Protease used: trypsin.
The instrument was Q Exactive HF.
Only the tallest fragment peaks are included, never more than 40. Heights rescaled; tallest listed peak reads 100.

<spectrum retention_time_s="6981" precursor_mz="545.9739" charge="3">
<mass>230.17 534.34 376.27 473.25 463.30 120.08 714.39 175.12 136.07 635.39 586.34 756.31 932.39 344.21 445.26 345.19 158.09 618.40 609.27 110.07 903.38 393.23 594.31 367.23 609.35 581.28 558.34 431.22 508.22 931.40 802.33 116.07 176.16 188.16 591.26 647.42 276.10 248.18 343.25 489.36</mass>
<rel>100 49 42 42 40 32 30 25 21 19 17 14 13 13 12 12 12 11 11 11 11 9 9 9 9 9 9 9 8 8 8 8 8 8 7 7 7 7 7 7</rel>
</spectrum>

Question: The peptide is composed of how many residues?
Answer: 10 amino acid residues.

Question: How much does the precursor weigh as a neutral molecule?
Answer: The expression (m/z − 1.00728) × 3 evaluates to 1634.900 Da.

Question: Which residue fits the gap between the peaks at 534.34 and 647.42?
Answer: Here the gap is 113.08, a match for leucine or isoleucine (L/I) with its residue mass of 113.08.

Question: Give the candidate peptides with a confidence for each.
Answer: (tmt)-NELQM(ox)QLASK(tmt) (0.99)

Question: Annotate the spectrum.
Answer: {"tag ion": 230.17, "b1": 344.21, "y1": 376.27, "a2": 445.26, "y2": 463.30, "b2": 473.25, "y3": 534.34, "a3": 558.34, "b3": 586.34, "y4": 647.42, "b4": 714.39}

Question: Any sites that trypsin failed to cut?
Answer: Missed sites: 0.

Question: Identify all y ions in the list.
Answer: y1, y2, y3 and y4.

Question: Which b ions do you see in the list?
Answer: b1, b2, b3 and b4.